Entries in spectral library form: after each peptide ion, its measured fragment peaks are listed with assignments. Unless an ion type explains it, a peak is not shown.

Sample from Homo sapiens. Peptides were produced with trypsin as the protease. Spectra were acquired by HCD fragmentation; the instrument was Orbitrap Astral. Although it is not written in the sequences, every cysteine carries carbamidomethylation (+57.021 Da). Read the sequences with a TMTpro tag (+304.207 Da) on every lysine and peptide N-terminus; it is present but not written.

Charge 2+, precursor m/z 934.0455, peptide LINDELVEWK
305.214	100.00% intact tag
1002.569	90.24% b6+
390.302	88.07% a1+
418.300	67.79% b1+
451.321	60.65% y1+
760.451	51.88% b4+
1230.682	43.02% b8+
865.504	36.83% y4+
Confidence: very strong